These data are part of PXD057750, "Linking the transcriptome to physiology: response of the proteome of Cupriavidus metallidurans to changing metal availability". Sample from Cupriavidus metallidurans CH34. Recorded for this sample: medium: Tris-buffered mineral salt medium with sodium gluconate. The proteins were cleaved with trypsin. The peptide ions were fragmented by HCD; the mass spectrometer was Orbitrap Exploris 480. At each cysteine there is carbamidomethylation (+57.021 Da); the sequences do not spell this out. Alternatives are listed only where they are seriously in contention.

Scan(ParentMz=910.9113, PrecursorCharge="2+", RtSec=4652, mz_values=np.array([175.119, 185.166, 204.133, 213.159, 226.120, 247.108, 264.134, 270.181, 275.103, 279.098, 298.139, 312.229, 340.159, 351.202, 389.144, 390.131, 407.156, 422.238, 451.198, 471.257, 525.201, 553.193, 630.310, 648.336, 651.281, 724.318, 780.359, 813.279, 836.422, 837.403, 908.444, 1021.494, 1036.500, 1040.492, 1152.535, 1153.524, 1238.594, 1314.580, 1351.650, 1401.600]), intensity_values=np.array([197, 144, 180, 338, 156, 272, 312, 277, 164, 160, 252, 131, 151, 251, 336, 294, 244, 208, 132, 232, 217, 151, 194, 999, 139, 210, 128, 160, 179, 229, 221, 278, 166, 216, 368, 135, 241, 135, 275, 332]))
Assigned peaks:
204.133,y2
351.202,y3
422.238,y4
648.336,y6
836.422,y8
1021.494,y10
1152.535,y11
407.156,b3
275.103,b2-NH3
389.144,b3-H2O
390.131,b3-NH3
553.193,b4-NH3
651.281,b5-H2O
264.134,a2
279.098,int. YD
298.139,int. PEA
Leading candidate: QYDYVMANSTPEAFGK
Posterior probability: 0.99
Alternatives: none
Modifications: none
Molecular formula: C81H117N19O27S
Calculated mass: 1819.8087 Da
Error: -0.4 ppm
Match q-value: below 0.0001
Protein match: Extra-cytoplasmic solute receptor protein (bug, Q1LBK1)
Location: 292-307
Neutral mass: 1819.808 Da